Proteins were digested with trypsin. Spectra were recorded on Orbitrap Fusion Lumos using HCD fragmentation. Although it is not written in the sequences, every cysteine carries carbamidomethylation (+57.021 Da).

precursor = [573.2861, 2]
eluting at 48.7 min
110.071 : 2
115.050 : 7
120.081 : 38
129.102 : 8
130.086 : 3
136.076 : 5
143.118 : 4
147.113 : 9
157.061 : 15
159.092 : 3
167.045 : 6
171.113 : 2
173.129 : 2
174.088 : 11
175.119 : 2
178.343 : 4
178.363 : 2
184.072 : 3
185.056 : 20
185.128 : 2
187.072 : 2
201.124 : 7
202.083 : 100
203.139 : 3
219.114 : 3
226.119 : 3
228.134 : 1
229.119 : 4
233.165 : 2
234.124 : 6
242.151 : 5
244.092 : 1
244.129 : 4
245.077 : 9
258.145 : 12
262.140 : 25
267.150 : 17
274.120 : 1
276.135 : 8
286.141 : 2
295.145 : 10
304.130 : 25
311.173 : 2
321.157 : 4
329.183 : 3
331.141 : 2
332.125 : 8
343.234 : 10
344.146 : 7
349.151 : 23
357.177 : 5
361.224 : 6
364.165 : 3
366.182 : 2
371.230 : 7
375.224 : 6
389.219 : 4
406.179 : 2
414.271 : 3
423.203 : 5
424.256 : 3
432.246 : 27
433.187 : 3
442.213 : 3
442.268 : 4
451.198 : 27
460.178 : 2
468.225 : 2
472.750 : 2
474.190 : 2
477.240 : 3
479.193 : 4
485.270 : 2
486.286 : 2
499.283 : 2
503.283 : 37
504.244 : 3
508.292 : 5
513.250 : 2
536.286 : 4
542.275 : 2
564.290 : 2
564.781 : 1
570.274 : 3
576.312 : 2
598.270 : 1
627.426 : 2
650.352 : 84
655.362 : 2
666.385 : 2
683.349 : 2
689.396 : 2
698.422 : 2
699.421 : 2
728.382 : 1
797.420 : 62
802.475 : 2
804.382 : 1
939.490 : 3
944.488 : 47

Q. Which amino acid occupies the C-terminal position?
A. Lysine [K].

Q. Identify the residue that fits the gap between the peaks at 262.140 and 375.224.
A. Gap 113.084: leucine or isoleucine (L/I), residue mass 113.084.

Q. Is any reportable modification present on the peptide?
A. No reportable modification.

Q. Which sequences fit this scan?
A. SNFFFAGIDK, probability 0.99

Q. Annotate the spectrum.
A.
F immonium: 120.081
y1-H2O: 129.102
y1-NH3: 130.086
GI-CO internal: 143.118
y1: 147.113
GI internal: 171.113
a2: 174.088
b2-H2O: 184.072
b2-NH3: 185.056
ID-CO internal: 201.124
b2: 202.083
FA internal: 219.114
ID internal: 229.119
AGI internal: 242.151
y2-H2O: 244.129
y2: 262.140
FF-CO internal: 267.150
FAG internal: 276.135
GID internal: 286.141
FF internal: 295.145
a3: 321.157
b3-H2O: 331.141
b3-NH3: 332.125
b3: 349.151
AGID internal: 357.177
FFA internal: 366.182
y3: 375.224
FAGI internal: 389.219
FFAG internal: 423.203
y4: 432.246
FFF internal: 442.213
y8++: 472.750
b4-NH3: 479.193
y5-H2O: 485.270
y5: 503.283
FFFA internal: 513.250
y6: 650.352
y7: 797.420
y8: 944.488

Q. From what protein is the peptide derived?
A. 3-hydroxyacyl-[acyl-carrier-protein] dehydratase (At5g10160, Q9LX13), residues 155 to 164.

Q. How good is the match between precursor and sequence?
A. Calculation gives m/z 573.2849, hence an error of +2.0 ppm.

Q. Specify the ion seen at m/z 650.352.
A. At m/z 650.352: y6, corresponding to the last 6 residues (FAGIDK), charge 1+.

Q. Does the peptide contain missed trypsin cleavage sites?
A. The peptide contains none.